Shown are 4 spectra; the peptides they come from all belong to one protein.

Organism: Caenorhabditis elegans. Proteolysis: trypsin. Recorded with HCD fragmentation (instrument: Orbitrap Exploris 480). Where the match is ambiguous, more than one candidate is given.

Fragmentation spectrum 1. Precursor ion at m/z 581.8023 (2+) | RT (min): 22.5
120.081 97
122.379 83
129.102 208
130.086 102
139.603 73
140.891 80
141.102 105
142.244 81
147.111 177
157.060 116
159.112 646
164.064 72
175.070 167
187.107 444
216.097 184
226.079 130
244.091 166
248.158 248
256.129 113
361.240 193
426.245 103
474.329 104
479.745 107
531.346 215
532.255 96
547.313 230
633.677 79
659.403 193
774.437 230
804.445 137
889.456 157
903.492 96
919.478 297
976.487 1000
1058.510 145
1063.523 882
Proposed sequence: VSSDDQGLLTK
Certainty: firm, 99%
Peak assignments:
- 147.111: y1+ +K
- 248.158: y2+ +T
- 361.240: y3+ +L
- 474.329: y4+ +L
- 531.346: y5+ +G
- 659.403: y6+ +Q
- 774.437: y7+ +D
- 889.456: y8+ +D
- 976.487: y9+ +S
- 1063.523: y10+ +S
- 187.107: b2+ +VS
- 129.102: y1-H2O+
- 130.086: y1-NH3+
- 479.745: y9-H2O++
- 256.129: b3-H2O+
- 159.112: a2+
- 157.060: int(SS-H2O)
- 175.070: int(SS)
- 216.097: int(DQ-CO)
- 244.091: int(DQ)

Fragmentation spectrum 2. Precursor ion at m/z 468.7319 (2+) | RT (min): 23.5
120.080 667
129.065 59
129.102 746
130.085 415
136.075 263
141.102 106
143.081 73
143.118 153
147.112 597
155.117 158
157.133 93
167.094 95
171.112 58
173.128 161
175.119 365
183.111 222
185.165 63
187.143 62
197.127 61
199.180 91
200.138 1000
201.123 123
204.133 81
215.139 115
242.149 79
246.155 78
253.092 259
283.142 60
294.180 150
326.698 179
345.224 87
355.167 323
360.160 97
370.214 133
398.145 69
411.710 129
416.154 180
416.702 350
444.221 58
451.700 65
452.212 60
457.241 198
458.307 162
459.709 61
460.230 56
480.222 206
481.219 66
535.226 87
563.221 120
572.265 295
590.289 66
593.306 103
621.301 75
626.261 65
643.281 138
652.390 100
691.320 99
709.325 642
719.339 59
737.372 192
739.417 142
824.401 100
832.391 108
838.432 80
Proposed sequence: NIHDYFK
Certainty: firm, 99%
Peak assignments:
- 147.112: y1+ +K
- 294.180: y2+ +F
- 457.241: y3+ +Y
- 572.265: y4+ +D
- 709.325: y5+ +H
- 355.167: y5++
- 411.710: y6++ +I
- 480.222: b4+
- 643.281: b5+ +Y
- 129.102: y1-H2O+
- 130.085: y1-NH3+
- 691.320: y5-H2O+
- 626.261: b5-NH3+
- 200.138: a2+
- 253.092: int(HD)
- 416.154: int(HDY)
- 563.221: int(HDYF)
- 120.080: imm. F
- 136.075: imm. Y

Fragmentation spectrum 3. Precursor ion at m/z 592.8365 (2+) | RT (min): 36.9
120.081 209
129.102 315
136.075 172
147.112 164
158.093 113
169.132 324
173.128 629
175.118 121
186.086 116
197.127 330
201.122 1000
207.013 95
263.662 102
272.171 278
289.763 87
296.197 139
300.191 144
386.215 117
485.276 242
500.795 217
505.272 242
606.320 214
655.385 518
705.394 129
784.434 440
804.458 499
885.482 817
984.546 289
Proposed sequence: SLVTEGLVNPR
Certainty: firm, 99%
Peak assignments:
- 175.118: y1+ +R
- 272.171: y2+ +P
- 386.215: y3+ +N
- 485.276: y4+ +V
- 655.385: y6+ +GL
- 784.434: y7+ +E
- 885.482: y8+ +T
- 984.546: y9+ +V
- 201.122: b2+ +SL
- 300.191: b3+ +V
- 158.093: y1-NH3+
- 173.128: a2+

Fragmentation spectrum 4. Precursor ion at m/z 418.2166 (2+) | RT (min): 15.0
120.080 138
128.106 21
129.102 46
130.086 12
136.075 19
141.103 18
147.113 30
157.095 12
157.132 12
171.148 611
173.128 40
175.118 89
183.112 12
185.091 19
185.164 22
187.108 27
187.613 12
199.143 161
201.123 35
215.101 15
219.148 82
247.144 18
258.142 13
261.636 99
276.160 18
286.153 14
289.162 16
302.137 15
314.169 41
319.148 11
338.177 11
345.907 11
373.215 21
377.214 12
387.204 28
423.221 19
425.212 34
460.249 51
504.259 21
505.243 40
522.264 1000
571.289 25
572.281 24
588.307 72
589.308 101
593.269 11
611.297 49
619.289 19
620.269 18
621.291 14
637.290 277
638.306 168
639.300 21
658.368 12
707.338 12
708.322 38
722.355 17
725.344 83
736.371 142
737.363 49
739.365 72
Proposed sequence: VVDPSYR
Certainty: good, 90%
Peak assignments:
- 175.118: y1+ +R
- 338.177: y2+ +Y
- 425.212: y3+ +S
- 522.264: y4+ +P
- 261.636: y4++
- 637.290: y5+ +D
- 319.148: y5++
- 199.143: b2+ +VV
- 314.169: b3+ +D
- 504.259: y4-H2O+
- 620.269: y5-NH3+
- 171.148: a2+
- 157.095: int(PS-CO)
- 185.091: int(PS)
- 187.108: int(VD-CO)
- 215.101: int(VD)
- 136.075: imm. Y

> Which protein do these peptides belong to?
Nidogen (nid-1, Q93791).